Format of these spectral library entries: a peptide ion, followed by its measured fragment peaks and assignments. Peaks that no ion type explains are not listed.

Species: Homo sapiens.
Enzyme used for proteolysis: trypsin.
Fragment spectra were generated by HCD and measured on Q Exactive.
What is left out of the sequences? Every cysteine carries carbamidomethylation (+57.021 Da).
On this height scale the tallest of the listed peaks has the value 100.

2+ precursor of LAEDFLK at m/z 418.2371
84.045/2 = imm. E-H2O;84.082/9 = imm. K-NH3;86.098/100 = imm. L/I;88.040/2 = imm. D;102.056/2 = imm. E;120.082/48 = imm. F
129.104/11 = y1-H2O;130.087/6 = y1-NH3;147.115/17 = y1;157.136/15 = a2;173.095/1 = internal AE-CO;185.131/8 = b2
201.089/1 = internal AE;217.084/2 = internal ED-CO;233.168/21 = internal FL-CO;245.078/2 = internal ED;260.199/7 = y2;261.162/3 = internal FL
316.117/3 = internal AED;392.148/3 = internal EDF;407.269/3 = y3;409.230/1 = parent-H2O²⁺;463.191/3 = internal AEDF;522.296/2 = y4
633.335/2 = y5-H2O;651.342/8 = y5;722.381/13 = y6
Conf.: 0.99

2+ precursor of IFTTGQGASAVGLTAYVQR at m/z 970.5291
136.078/23 = imm. Y;175.121/19 = y1;216.101/17 = internal GAS;228.138/16 = internal AVG;233.168/26 = a2;261.162/22 = b2
362.212/10 = b3;402.250/16 = y3;565.312/12 = y4;630.323/9 = b6-H2O;636.346/15 = y5;737.404/44 = y6
907.510/100 = y8;961.501/12 = parent-H2O²⁺;1006.572/48 = y9;1077.614/41 = y10;1164.650/71 = y11;1235.683/27 = y12
1292.702/92 = y13;1578.802/16 = y16;1679.867/11 = y17
Conf.: 0.99